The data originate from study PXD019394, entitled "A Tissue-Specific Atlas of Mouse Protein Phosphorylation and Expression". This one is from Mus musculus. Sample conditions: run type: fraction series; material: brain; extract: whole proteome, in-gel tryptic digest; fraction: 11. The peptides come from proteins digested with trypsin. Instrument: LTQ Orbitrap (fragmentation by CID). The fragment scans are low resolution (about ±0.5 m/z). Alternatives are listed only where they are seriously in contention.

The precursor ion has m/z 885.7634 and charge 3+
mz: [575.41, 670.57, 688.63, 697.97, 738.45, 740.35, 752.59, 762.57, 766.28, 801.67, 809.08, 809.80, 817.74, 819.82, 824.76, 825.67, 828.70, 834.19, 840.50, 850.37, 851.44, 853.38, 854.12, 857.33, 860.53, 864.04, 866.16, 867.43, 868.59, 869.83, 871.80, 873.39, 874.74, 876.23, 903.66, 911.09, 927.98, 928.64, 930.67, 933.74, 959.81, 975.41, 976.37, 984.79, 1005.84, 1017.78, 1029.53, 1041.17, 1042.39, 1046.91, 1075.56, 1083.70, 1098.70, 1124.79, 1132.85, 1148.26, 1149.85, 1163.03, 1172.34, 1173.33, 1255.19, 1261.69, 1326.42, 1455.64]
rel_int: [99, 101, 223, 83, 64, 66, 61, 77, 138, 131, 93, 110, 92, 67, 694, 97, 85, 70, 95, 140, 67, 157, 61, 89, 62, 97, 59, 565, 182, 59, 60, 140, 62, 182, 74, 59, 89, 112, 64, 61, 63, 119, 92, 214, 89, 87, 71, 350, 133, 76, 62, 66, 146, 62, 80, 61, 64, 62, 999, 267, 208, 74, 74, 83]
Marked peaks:
y5: 575.41
y6-H2O: 670.57
y6: 688.63
b13²⁺: 697.97
b7: 738.45
b14²⁺: 762.57
y7: 801.67
y14²⁺: 809.08
y15²⁺: 873.39
b17²⁺: 927.98
y17²⁺: 959.81
b18²⁺: 984.79
y9: 1017.78
b19²⁺: 1041.17
y18²⁺: 1046.91
b20²⁺: 1098.70
y10: 1132.85
y21²⁺: 1172.34
b23²⁺ or y23-H2O²⁺: 1255.19
y11: 1261.69
Best match: KAIPPGC[Propionamide]GDEPEEEDESILDTVIK, probability 80%
Neutral mass: 2654.268 Da